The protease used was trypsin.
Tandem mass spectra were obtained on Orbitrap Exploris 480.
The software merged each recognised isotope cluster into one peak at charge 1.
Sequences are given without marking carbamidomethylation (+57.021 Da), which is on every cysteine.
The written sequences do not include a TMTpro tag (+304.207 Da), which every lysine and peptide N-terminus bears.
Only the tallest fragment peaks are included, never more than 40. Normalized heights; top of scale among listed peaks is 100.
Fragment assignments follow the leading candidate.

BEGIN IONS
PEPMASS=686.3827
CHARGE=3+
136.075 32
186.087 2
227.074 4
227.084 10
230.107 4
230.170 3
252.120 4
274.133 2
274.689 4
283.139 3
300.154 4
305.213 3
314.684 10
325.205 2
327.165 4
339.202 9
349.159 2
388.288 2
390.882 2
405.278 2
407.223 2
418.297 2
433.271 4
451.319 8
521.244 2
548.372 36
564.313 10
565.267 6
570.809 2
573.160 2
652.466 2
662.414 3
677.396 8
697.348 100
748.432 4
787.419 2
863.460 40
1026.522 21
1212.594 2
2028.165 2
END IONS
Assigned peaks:
mz,ion
136.075,immonium Y
186.087,internal-AN
274.689,y_2 2+
300.154,internal-IAD
305.213,tag ion
405.278,a_1
433.271,b_1
451.319,y_1
548.372,y_2
564.313,b_2
662.414,y_3
677.396,b_3
748.432,b_4
863.460,b_5
1026.522,b_6
First choice: QMIADYLAANNPK (99%)
Monoisotopic mass: 2056.1272 Da
Precursor mass error: -0.5 ppm
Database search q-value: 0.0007
Residues the ladder does not order: L7-N10